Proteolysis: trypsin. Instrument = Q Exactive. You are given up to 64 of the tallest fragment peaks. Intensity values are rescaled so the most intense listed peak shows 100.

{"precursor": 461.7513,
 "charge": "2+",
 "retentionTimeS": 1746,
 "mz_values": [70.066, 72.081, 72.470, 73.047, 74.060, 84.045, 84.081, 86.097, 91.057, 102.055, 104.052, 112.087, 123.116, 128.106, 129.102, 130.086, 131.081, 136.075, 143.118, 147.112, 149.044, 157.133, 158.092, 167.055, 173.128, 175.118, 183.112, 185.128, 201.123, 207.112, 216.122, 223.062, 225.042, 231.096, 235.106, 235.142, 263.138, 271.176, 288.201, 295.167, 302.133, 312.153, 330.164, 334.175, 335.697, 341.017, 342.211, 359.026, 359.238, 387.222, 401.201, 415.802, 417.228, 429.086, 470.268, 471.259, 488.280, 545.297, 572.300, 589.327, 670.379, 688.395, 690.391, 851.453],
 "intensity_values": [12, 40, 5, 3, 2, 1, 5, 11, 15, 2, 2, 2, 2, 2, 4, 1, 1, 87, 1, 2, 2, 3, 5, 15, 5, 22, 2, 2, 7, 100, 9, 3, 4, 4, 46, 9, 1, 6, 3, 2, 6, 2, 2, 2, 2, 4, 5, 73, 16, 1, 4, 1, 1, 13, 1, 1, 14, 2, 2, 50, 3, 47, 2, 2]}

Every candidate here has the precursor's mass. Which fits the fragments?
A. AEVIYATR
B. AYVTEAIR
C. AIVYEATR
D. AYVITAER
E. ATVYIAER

The peptide is AYVTEAIR (B). How many b and y ions match? 2 for A, 10 for B, 3 for C, 7 for D and 3 for E.

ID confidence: 99%
What each peak is: 72.08 [Imm-V] | 74.06 [Imm-T] | 84.05 [Imm-E-H2O] | 86.10 [Imm-L/I] | 102.06 [Imm-E] | 112.09 [Imm-R-NH3] | 136.08 [Imm-Y] | 157.13 [int(AI-CO)] | 158.09 [y1-NH3] | 173.13 [int(VT-CO)] | 175.12 [y1] | 183.11 [int(VT-H2O)] | 185.13 [int(AI)] | 201.12 [int(VT)] | 207.11 [a2] | 231.10 [int(TE)] | 235.11 [b2] | 235.14 [int(YV-CO)] | 263.14 [int(YV)] | 271.18 [y2-NH3] | 288.20 [y2] | 295.17 [y5++] | 302.13 [int(TEA)] | 312.15 [int(VTE-H2O)] | 330.16 [int(VTE)] | 334.18 [b3] | 335.70 [y6-H2O++] | 342.21 [y3-NH3] | 359.24 [y3] | 401.20 [int(VTEA)] | 417.23 [y7-H2O++] | 470.27 [y4-H2O] | 488.28 [y4] | 572.30 [y5-NH3] | 589.33 [y5] | 670.38 [y6-H2O] | 688.40 [y6] | 851.45 [y7]